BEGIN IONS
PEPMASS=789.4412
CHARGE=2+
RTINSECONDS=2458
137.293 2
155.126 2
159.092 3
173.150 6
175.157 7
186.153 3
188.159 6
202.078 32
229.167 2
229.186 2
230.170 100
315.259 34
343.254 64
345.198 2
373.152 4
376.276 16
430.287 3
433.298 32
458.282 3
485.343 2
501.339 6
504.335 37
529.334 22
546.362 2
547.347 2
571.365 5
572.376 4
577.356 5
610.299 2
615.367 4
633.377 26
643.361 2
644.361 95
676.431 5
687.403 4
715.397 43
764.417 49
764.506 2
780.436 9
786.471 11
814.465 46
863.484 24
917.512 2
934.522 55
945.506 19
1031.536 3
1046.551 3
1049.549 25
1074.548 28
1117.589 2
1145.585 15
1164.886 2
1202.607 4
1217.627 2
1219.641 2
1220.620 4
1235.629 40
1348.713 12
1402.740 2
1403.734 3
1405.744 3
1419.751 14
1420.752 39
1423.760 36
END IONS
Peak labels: y1 +K[+229.1629] at 376.276; y2 +G at 433.298; y3 +A at 504.335; y4 +E at 633.377; y5 +M at 764.417; y6 +V at 863.484; y7 +A at 934.522; y8 +D at 1049.549; y9 +W at 1235.629; b1 +[+229.1629]-L at 343.254; b2 +W at 529.334; b3 +D at 644.361; b4 +A at 715.397; b5 +V at 814.465; b6 +M at 945.506; b7 +E at 1074.548; b8 +A at 1145.585; b9 +G at 1202.607; y4-H2O at 615.367; y8-H2O at 1031.536; y9-H2O at 1217.627; a1 at 315.259; a2 at 501.339; a4 at 687.403; a5 at 786.471; a6 at 917.512; a7 at 1046.551; a8 at 1117.589; precursor-H2O²⁺ at 780.436; internal WDA at 373.152; imm(W) at 159.092; intact tag at 230.170
Rank 1: [+229.1629]-LWDAVMEAGK[+229.1629] (firm)
Precursor mass error: -0.7 ppm
Protein: Aminomethyltransferase (gcvT, A0A411DM20)

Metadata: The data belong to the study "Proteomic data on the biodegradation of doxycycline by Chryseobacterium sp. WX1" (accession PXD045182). The specimen is from Chryseobacterium sp. P567. The sample: strain: WX1; material: cells; time: 24 h; medium: doxycycline degradation medium. Protease used: trypsin. Acquisition details: instrument Orbitrap Exploris 480, fragmentation HCD.